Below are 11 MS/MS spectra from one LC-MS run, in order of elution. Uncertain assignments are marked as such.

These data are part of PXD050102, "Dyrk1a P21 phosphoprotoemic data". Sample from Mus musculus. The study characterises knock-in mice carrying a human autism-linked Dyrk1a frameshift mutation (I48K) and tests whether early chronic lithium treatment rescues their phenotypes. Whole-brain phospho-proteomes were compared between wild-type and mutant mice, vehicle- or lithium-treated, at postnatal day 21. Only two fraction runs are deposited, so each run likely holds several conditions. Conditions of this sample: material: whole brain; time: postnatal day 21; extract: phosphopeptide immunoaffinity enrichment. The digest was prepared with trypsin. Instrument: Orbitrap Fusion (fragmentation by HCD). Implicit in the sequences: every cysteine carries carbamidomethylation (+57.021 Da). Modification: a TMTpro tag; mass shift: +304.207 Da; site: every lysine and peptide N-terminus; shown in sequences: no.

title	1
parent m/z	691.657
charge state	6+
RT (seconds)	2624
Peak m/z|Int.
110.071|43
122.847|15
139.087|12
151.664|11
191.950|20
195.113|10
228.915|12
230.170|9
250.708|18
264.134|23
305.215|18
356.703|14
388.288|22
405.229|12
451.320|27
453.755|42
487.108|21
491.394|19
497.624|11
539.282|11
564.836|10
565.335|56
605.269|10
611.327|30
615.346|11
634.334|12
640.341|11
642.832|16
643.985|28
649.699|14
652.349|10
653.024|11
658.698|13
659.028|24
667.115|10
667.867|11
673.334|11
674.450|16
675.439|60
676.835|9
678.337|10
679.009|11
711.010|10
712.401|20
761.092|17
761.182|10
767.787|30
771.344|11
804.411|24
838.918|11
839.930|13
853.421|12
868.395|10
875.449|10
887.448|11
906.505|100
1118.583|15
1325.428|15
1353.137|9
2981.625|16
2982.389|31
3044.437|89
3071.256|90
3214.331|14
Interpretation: HEGKS[+79.9663]PPGHGAADSCPPS[+79.9663]PPSAHPDPPPPTELR
Confidence: 0.85
Other candidates: n/a
Monoisotopic mass: 4143.9160 Da | Share of listed intensity explained: 32% | Bonds covered: 8 of 32 | Source protein: Isoform 8 of Band 4.1-like protein 3 (Epb41l3, Q9WV92-8)
Matched peaks:
| m/z | ion |
|---|---|
| 110.071 | immonium H |
| 305.215 | cleaved tag |
| 356.703 | y6^2+ |
| 405.229 | y7^2+ |
| 453.755 | y8^2+ |
| 539.282 | b9^3+ |
| 565.335 | b5-98^2+ |
| 605.269 | internal PSAHPD |
| 615.346 | y5 |
| 643.985 | b13^3+ |
| 712.401 | y6 |
| 804.411 | y15^2+ |
| 838.918 | y16-98^2+ |
| 887.448 | y17-98^2+ |
| 906.505 | y8 |
| 1118.583 | y10 |

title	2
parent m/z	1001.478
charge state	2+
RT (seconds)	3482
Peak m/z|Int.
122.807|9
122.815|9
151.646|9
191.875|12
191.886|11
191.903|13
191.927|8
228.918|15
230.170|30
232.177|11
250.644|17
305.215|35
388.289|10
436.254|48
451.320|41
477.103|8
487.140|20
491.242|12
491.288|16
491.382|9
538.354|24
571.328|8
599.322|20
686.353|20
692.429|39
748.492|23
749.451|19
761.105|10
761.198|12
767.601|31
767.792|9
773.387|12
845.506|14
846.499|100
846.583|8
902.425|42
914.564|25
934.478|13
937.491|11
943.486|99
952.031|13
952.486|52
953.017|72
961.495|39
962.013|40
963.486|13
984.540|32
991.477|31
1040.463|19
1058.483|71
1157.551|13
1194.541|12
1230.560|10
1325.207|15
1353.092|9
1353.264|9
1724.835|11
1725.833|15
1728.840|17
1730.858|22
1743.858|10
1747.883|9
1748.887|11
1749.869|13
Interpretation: MYSSESS[+79.9663]PGPGSK
Confidence: 0.85
Other candidates: MYSSES[+79.9663]SPGPGSK (0.15)
Same sequence; the site is what is uncertain.
Monoisotopic mass: 2000.9412 Da | Share of listed intensity explained: 37% | Bonds covered: 10 of 12 | Source protein: Zinc finger CCCH domain-containing protein 6 (Zc3h6, Q8BYK8)
Matched peaks (first sequence):
| m/z | ion |
|---|---|
| 305.215 | cleaved tag |
| 436.254 | b1 |
| 451.320 | y1 |
| 538.354 | y2 |
| 571.328 | a2 |
| 599.322 | b2 |
| 686.353 | b3 |
| 692.429 | y4 |
| 749.451 | y5 |
| 773.387 | b4 |
| 846.499 | y6 |
| 902.425 | b5 |
| 952.486 | precursor-98^2+ |
| 1058.483 | b7-98 |

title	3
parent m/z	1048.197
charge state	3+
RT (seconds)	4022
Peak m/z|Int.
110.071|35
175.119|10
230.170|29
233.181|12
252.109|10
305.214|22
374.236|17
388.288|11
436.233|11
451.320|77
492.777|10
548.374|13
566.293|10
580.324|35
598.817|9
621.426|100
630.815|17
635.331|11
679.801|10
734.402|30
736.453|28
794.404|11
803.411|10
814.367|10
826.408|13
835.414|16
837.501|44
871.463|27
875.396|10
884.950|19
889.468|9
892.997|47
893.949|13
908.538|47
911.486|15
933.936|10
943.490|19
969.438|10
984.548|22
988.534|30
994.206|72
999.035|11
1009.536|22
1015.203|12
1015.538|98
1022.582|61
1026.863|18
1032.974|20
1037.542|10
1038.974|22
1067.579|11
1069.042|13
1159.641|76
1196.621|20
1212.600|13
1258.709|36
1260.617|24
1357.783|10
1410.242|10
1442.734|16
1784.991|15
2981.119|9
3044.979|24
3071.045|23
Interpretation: S[+79.9663]SSSVHLM[+15.9949]EPQTTVVHNATDGIK
Confidence: 0.95
Other candidates: n/a
Monoisotopic mass: 3141.5663 Da | Share of listed intensity explained: 66% | Bonds covered: 11 of 22 | Source protein: Calcium/calmodulin-dependent protein kinase II gamma (Camk2g, A0A286YCB8)
Matched peaks:
| m/z | ion |
|---|---|
| 110.071 | immonium H |
| 252.109 | internal HN |
| 305.214 | cleaved tag |
| 436.233 | b6-98^2+ |
| 451.320 | y1 |
| 492.777 | b7-98^2+ |
| 566.293 | b8-98^2+ |
| 580.324 | y8^2+ |
| 621.426 | y3 |
| 630.815 | b9-98^2+ |
| 635.331 | b4-98 |
| 679.801 | b9^2+ |
| 734.402 | b5-98 |
| 736.453 | y4 |
| 814.367 | b5-18 |
| 837.501 | y5 |
| 871.463 | b6-98 |
| 892.997 | y14^2+ |
| 893.949 | b14-98^2+ |
| 908.538 | y6 |
| 933.936 | b14-18^2+ |
| 943.490 | b15-98^2+ |
| 969.438 | b6 |
| 984.548 | b7-98 |
| 1015.538 | precursor-98^3+ |
| 1022.582 | y7 |
| 1026.863 | precursor-64^3+ |
| 1069.042 | b17-98^2+ |
| 1159.641 | y8 |
| 1212.600 | b20-98^2+ |
| 1258.709 | y9 |
| 1260.617 | b9-98 |
| 1357.783 | y10 |
| 1784.991 | y14 |

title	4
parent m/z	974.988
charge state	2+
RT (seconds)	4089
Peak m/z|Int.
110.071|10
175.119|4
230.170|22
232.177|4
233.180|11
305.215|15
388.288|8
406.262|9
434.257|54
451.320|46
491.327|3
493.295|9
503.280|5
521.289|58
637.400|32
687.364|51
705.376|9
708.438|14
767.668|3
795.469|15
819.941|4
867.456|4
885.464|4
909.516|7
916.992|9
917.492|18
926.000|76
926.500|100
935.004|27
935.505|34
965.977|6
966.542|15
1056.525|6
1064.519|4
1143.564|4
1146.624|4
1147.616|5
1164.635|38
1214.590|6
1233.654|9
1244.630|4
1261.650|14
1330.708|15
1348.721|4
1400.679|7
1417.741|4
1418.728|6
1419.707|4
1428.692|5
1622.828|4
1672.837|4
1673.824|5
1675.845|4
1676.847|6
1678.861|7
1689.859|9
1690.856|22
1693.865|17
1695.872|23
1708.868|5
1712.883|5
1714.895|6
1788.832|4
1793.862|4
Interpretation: ESPS[+79.9663]PTGNSAWK
Confidence: 0.98
Other candidates: n/a
Monoisotopic mass: 1947.9589 Da | Share of listed intensity explained: 65% | Bonds covered: 9 of 11 | Source protein: Capping protein inhibiting regulator of actin like (Cracdl, E9Q3M9)
Matched peaks:
| m/z | ion |
|---|---|
| 305.215 | cleaved tag |
| 406.262 | a1 |
| 434.257 | b1 |
| 451.320 | y1 |
| 493.295 | a2 |
| 503.280 | b2-18 |
| 521.289 | b2 |
| 637.400 | y2 |
| 687.364 | b4-98 |
| 708.438 | y3 |
| 795.469 | y4 |
| 885.464 | b6-98 |
| 909.516 | y5 |
| 926.000 | precursor-98^2+ |
| 926.500 | precursor-98^2+ iso1 |
| 965.977 | precursor-18^2+ |
| 966.542 | y6 |
| 1056.525 | b8-98 |
| 1143.564 | b9-98 |
| 1146.624 | y8-18 |
| 1147.616 | y8-17 |
| 1164.635 | y8 |
| 1214.590 | b10-98 |
| 1233.654 | y9-98 |
| 1330.708 | y10-98 |
| 1400.679 | b11-98 |
| 1417.741 | y11-98 |
| 1428.692 | y10 |

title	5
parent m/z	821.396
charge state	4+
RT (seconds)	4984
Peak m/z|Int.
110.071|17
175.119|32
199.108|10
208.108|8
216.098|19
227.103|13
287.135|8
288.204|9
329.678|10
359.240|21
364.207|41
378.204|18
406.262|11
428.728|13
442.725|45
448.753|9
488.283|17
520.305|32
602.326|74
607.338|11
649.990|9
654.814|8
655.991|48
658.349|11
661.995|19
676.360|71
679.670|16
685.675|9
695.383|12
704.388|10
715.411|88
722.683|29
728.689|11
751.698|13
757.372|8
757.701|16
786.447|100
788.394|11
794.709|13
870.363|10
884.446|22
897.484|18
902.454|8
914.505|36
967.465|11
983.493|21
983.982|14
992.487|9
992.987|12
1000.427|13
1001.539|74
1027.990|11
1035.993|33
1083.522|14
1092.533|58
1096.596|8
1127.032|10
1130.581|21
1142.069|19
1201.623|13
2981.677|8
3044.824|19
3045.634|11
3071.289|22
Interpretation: TGGSS[+79.9663]PEVLHRPFGCDAESQALNEAIR
Confidence: 0.98
Other candidates: n/a
Monoisotopic mass: 3281.5461 Da | Share of listed intensity explained: 64% | Bonds covered: 18 of 26 | Source protein: Tyrosine-protein kinase ABL2 (Abl2, Q4JIM5)
Matched peaks:
| m/z | ion |
|---|---|
| 110.071 | immonium H |
| 175.119 | y1 |
| 199.108 | internal PE-28 |
| 216.098 | internal SQ |
| 227.103 | internal PE |
| 287.135 | internal SQA |
| 288.204 | y2 |
| 359.240 | y3 |
| 406.262 | b1 |
| 448.753 | y8-18^2+ |
| 488.283 | y4 |
| 520.305 | b3 |
| 602.326 | y5 |
| 607.338 | b4 |
| 676.360 | b5-98 |
| 704.388 | b11-98^2+ |
| 715.411 | y6 |
| 728.689 | y19^3+ |
| 786.447 | y7 |
| 897.484 | y8-17 |
| 902.454 | b7-98 |
| 914.505 | y8 |
| 967.465 | y17^2+ |
| 992.487 | b16-98^2+ |
| 992.987 | b16-98^2+ iso1 |
| 1000.427 | b7 |
| 1001.539 | y9 |
| 1035.993 | y18^2+ |
| 1083.522 | y19-18^2+ |
| 1092.533 | y19^2+ |
| 1130.581 | y10 |
| 1142.069 | y20^2+ |
| 1201.623 | y11 |

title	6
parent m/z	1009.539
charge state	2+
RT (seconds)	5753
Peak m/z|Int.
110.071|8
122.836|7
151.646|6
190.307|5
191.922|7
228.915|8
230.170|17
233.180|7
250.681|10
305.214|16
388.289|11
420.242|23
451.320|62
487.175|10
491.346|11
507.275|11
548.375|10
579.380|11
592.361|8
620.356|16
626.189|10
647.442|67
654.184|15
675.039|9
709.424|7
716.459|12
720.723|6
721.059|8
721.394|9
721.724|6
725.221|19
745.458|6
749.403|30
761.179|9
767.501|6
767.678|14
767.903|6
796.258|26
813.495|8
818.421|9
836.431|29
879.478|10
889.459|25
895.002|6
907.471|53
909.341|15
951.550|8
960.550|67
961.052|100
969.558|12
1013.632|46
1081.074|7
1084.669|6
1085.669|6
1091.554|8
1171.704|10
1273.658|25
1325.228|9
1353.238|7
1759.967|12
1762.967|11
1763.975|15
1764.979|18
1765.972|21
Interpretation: DSLESAPSLS[+79.9663]PVK
Confidence: 0.99
Other candidates: n/a
Monoisotopic mass: 2017.0630 Da | Share of listed intensity explained: 60% | Bonds covered: 9 of 12 | Source protein: Centrosome-associated protein 350 (Cep350, E9Q309)
Matched peaks:
| m/z | ion |
|---|---|
| 305.214 | cleaved tag |
| 420.242 | b1 |
| 451.320 | y1 |
| 507.275 | b2 |
| 592.361 | a3 |
| 620.356 | b3 |
| 647.442 | y3 |
| 716.459 | y4-98 |
| 749.403 | b4 |
| 818.421 | b5-18 |
| 836.431 | b5 |
| 879.478 | a6 |
| 889.459 | b6-18 |
| 907.471 | b6 |
| 960.550 | precursor-98^2+ |
| 961.052 | precursor-98^2+ iso1 |
| 1013.632 | y7-98 |
| 1084.669 | y8-98 |
| 1085.669 | y8-98 iso1 |
| 1091.554 | b8 |
| 1171.704 | y9-98 |
| 1273.658 | b10-98 |

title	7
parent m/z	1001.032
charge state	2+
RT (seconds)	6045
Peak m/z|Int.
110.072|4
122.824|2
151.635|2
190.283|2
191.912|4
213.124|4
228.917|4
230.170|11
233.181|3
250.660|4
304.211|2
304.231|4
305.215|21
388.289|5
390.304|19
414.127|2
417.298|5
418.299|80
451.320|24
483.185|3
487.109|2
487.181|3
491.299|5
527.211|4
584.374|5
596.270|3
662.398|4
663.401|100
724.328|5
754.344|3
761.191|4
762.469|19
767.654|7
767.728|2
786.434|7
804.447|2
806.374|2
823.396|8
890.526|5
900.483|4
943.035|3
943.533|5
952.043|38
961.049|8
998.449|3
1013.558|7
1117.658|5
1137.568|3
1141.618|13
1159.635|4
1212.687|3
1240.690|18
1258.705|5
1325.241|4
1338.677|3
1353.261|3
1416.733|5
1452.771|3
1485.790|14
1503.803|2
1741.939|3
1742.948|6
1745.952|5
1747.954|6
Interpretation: LPS[+79.9663]SDNLQVPDK
Confidence: 0.65
Other candidates: LPSS[+79.9663]DNLQVPDK (0.35)
Same sequence; the site is what is uncertain.
Source protein: Muscarinic acetylcholine receptor M3 (Chrm3, Q9ERZ3)
Matched peaks (first sequence):
| m/z | ion |
|---|---|
| 305.215 | cleaved tag |
| 390.304 | a1 |
| 418.299 | b1 |
| 451.320 | y1 |
| 584.374 | b3-98 |
| 663.401 | y3 |
| 762.469 | y4 |
| 786.434 | b5-98 |
| 890.526 | y5 |
| 900.483 | b6-98 |
| 952.043 | precursor-98^2+ |
| 998.449 | b6 |
| 1013.558 | b7-98 |
| 1117.658 | y7 |
| 1141.618 | b8-98 |
| 1240.690 | b9-98 |
| 1338.677 | b9 |
| 1452.771 | b11-98 |
| 1485.790 | y11-98 |

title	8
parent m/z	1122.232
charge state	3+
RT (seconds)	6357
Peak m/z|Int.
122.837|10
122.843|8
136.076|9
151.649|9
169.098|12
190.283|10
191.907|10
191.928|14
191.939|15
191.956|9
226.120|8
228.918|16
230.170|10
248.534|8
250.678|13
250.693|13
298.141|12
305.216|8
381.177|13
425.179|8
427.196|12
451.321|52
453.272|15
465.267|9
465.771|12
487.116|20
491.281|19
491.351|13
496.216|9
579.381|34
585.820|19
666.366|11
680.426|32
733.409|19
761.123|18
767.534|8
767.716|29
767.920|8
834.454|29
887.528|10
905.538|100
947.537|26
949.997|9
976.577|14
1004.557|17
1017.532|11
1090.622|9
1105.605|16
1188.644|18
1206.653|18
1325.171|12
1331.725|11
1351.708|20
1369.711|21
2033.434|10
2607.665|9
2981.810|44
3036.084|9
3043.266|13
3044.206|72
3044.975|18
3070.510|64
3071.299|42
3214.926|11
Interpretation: GELETLGTTYPAETVS[+79.9663]PGSNAPQTGAK
Confidence: 0.85
Other candidates: GELETLGTTYPAET[+79.9663]VSPGSNAPQTGAK (0.15)
Same sequence; the site is what is uncertain.
Monoisotopic mass: 3363.6732 Da | Share of listed intensity explained: 46% | Bonds covered: 15 of 26 | Source protein: Bridge-like lipid transfer protein family member 1 (Bltp1, A2AAE1)
Matched peaks (first sequence):
| m/z | ion |
|---|---|
| 136.076 | immonium Y |
| 169.098 | internal PA |
| 226.120 | internal PQ |
| 298.141 | internal PAE |
| 305.216 | cleaved tag |
| 427.196 | internal PGSNA |
| 451.321 | y1 |
| 453.272 | y6^2+ |
| 491.281 | b2 |
| 579.381 | y3 |
| 666.366 | y11^2+ |
| 680.426 | y4 |
| 733.409 | b4 |
| 834.454 | b5 |
| 887.528 | y6-18 |
| 905.538 | y6 |
| 947.537 | b6 |
| 976.577 | y7 |
| 1004.557 | b7 |
| 1090.622 | y8 |
| 1105.605 | b8 |
| 1188.644 | b9-18 |
| 1206.653 | b9 |
| 1331.725 | y11 |
| 1351.708 | b10-18 |
| 1369.711 | b10 |

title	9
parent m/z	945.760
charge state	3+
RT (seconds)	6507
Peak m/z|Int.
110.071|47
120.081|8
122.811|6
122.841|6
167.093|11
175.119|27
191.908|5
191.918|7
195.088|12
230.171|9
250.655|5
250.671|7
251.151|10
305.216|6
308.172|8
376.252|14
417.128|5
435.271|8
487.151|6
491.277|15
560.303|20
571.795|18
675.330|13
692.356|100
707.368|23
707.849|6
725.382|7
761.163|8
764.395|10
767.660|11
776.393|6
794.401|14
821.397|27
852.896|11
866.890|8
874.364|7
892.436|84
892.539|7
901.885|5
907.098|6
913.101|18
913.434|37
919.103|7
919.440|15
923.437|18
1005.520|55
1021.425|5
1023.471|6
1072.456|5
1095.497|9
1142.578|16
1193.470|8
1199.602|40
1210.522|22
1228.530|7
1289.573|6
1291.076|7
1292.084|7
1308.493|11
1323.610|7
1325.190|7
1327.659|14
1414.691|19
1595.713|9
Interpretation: ADS[+79.9663]FSEGDDLSQGHLAEPCFLR
Confidence: 0.65
Other candidates: ADSFS[+79.9663]EGDDLSQGHLAEPCFLR (0.30)
Same sequence; the site is what is uncertain.
Source protein: Brain-enriched guanylate kinase-associated protein (Begain, Q68EF6)
Matched peaks (first sequence):
| m/z | ion |
|---|---|
| 110.071 | immonium H |
| 120.081 | immonium F |
| 167.093 | internal GH-28 |
| 175.119 | y1 |
| 195.088 | internal GH |
| 251.151 | internal HL |
| 305.216 | cleaved tag |
| 308.172 | internal GHL |
| 376.252 | b1 |
| 417.128 | internal EGDD |
| 435.271 | y3 |
| 491.277 | b2 |
| 560.303 | b3-98 |
| 571.795 | y9^2+ |
| 675.330 | y5-17 |
| 692.356 | y5 |
| 707.368 | b4-98 |
| 707.849 | y12^2+ |
| 764.395 | y13^2+ |
| 794.401 | b5-98 |
| 821.397 | y6 |
| 866.890 | b14-98^2+ |
| 874.364 | b5-18 |
| 892.436 | y7 |
| 913.101 | precursor-98^3+ |
| 913.434 | precursor-98^3+ iso1 |
| 923.437 | b6-98 |
| 1005.520 | y8 |
| 1021.425 | b6 |
| 1023.471 | b17-98^2+ |
| 1072.456 | b17^2+ |
| 1095.497 | b8-98 |
| 1142.578 | y9 |
| 1193.470 | b8 |
| 1199.602 | y10 |
| 1210.522 | b9-98 |
| 1308.493 | b9 |
| 1323.610 | b10-98 |
| 1327.659 | y11 |
| 1414.691 | y12 |
| 1595.713 | b13-98 |

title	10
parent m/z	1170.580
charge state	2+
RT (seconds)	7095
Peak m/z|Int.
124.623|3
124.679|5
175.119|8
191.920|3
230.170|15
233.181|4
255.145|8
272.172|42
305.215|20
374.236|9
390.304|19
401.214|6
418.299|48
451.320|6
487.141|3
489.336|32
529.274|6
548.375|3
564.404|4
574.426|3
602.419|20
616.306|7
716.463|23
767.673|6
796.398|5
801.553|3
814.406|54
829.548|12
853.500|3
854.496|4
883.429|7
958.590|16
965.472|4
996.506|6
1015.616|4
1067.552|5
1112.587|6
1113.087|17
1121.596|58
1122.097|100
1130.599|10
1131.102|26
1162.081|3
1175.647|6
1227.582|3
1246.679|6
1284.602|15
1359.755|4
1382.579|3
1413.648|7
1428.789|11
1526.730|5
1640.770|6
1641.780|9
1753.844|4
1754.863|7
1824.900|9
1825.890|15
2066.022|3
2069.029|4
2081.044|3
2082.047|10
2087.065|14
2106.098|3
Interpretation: IALNLEGCALS[+79.9663]PTSQEPR
Confidence: 0.99
Other candidates: n/a
Monoisotopic mass: 2339.1517 Da | Share of listed intensity explained: 78% | Bonds covered: 16 of 17 | Source protein: Opioid growth factor receptor (Ogfr, Q99PG2)
Matched peaks:
| m/z | ion |
|---|---|
| 175.119 | y1 |
| 255.145 | y2-17 |
| 272.172 | y2 |
| 305.215 | cleaved tag |
| 390.304 | a1 |
| 401.214 | y3 |
| 418.299 | b1 |
| 489.336 | b2 |
| 529.274 | y4 |
| 574.426 | a3 |
| 602.419 | b3 |
| 616.306 | y5 |
| 716.463 | b4 |
| 796.398 | y7-18 |
| 801.553 | a5 |
| 814.406 | y7 |
| 829.548 | b5 |
| 883.429 | y8-98 |
| 958.590 | b6 |
| 996.506 | y9-98 |
| 1015.616 | b7 |
| 1067.552 | y10-98 |
| 1121.596 | precursor-98^2+ |
| 1122.097 | precursor-98^2+ iso1 |
| 1162.081 | precursor-17^2+ |
| 1175.647 | b8 |
| 1227.582 | y11-98 |
| 1246.679 | b9 |
| 1284.602 | y12-98 |
| 1359.755 | b10 |
| 1382.579 | y12 |
| 1413.648 | y13-98 |
| 1428.789 | b11-98 |
| 1526.730 | y14-98 |
| 1640.770 | y15-98 |
| 1641.780 | y15-98 iso1 |
| 1753.844 | y16-98 |
| 1824.900 | y17-98 |
| 1825.890 | y17-98 iso1 |

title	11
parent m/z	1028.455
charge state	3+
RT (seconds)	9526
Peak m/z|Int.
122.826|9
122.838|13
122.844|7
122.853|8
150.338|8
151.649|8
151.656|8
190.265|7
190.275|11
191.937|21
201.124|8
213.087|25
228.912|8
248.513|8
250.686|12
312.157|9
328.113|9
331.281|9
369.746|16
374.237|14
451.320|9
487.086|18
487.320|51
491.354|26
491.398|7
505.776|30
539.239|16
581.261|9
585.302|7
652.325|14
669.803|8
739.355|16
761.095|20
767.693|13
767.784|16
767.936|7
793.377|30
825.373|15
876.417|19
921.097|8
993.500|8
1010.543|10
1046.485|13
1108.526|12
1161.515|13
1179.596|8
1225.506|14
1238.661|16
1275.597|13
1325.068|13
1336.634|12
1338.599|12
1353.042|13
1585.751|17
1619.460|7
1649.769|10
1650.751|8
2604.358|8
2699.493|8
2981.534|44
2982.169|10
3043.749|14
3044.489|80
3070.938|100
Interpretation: S[+79.9663]LPS[+79.9663]LEDIDPDVLDSM[+15.9949]HSLGCFR
Confidence: 0.90
Other candidates: n/a
Monoisotopic mass: 3082.3391 Da | Share of listed intensity explained: 30% | Bonds covered: 8 of 22 | Source protein: Serine/threonine-protein kinase BRSK2 (Brsk2, Q69Z98)
Matched peaks:
| m/z | ion |
|---|---|
| 312.157 | internal PDV |
| 328.113 | internal DPD |
| 487.320 | b2-98 |
| 539.239 | y4 |
| 585.302 | b2 |
| 652.325 | y5 |
| 669.803 | y11^2+ |
| 739.355 | y6 |
| 793.377 | y14-64^2+ |
| 825.373 | y14^2+ |
| 876.417 | y7 |
| 993.500 | b6-98 |
| 1046.485 | y9-64 |
| 1108.526 | b7-98 |
| 1161.515 | y10-64 |
| 1225.506 | y10 |
| 1336.634 | b9-98 |
| 1338.599 | y11 |
| 1585.751 | y14-64 |
| 1649.769 | y14 |